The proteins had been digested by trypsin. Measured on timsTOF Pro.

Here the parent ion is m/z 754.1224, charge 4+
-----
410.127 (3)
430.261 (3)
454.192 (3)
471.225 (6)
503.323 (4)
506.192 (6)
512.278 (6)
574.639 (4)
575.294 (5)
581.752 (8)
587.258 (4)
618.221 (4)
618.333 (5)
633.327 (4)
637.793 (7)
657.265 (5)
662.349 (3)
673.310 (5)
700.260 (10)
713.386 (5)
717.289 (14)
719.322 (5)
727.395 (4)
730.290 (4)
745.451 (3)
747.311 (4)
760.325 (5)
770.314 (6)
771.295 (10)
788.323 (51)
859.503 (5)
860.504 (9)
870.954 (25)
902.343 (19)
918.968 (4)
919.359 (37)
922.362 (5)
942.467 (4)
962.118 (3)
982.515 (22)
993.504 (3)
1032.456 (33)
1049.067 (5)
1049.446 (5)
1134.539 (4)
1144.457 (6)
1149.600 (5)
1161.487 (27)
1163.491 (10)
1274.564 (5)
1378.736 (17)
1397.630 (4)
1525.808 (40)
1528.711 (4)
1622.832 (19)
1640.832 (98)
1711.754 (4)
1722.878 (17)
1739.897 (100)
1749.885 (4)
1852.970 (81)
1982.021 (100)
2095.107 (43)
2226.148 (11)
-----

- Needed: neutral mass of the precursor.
  It is 3012.460 Da, since (m/z − 1.00728) × 4 gives that value.

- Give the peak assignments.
  430.261 [y8++], 454.192 [b5-NH3], 471.225 [b5], 503.323 [y4], 506.192 [internal-DFNE], 618.333 [y16+++], 700.260 [b7-NH3], 717.289 [b7], 745.451 [y7], 760.325 [a8], 770.314 [b8-H2O], 771.295 [b8-NH3], 788.323 [b8], 859.503 [y8], 902.343 [b9-NH3], 919.359 [b9], 982.515 [y17-H2O++], 1032.456 [b10], 1144.457 [b11-NH3], 1161.487 [b11], 1274.564 [b12], 1378.736 [y12], 1525.808 [y13], 1622.832 [y14-H2O], 1640.832 [y14], 1722.878 [y15-NH3], 1739.897 [y15], 1852.970 [y16], 1982.021 [y17], 2095.107 [y18], 2226.148 [y19]

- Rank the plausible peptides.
  LGDNADMAMIELVDFNELYNGGKKEVK (confidence 99%)

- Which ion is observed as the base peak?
  At m/z 1982.021: y17, corresponding to the last 17 residues (ELVDFNELYNGGKKEVK), charge 1+.

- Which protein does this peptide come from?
  Large ribosomal subunit protein bL17 (rplQ, A5FN14), residues 104 to 130.

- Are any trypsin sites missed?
  2, after K23 and K24.

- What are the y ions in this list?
  y4, y7, y8, y12, y13, y14, y15, y16, y17, y18 and y19.